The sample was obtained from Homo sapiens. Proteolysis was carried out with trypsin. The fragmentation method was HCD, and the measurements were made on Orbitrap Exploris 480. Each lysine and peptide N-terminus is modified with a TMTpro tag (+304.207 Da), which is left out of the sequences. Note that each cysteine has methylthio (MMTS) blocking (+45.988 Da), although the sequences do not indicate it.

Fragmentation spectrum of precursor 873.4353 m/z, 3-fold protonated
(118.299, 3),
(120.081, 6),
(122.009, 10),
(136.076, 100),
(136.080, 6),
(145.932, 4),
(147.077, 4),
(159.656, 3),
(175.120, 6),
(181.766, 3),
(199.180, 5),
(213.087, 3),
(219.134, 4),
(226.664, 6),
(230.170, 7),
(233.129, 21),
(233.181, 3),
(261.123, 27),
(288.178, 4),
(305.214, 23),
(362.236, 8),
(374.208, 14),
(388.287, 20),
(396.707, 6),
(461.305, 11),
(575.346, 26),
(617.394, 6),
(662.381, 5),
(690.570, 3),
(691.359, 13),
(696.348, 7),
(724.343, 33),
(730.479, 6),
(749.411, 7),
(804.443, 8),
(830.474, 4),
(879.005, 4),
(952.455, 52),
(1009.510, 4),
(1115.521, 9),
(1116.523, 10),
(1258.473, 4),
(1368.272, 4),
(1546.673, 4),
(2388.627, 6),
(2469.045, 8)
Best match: GVNCIDYYSGGDKPYLIS, good
PTMs: only the fixed ones
Chemical formula: C105[13C]14H182N22[15N]4O35S2
Theoretical neutral mass: 2617.3053 Da
Share of listed intensity explained: 66%
Bond coverage: 7 of 17
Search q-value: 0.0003
Taxon: Homo sapiens
Neutral mass: 2617.284 Da
Cleavage: one end was not made by the enzyme
Order taken from the database: I5-D6, Y8-L16, I17-S18
Identified fragments: 219.134 [y2], 362.236 [b1], 461.305 [b2], 575.346 [b3], 724.343 [b4], 952.455 [b6], 1115.521 [b7], 696.348 [a4], 233.129 [internal PY-CO], 261.123 [internal PY], 374.208 [internal PYL], 662.381 [internal GGDK], 136.076 [immonium Y], 305.214 [tag ion], 1116.523 [b7 13C]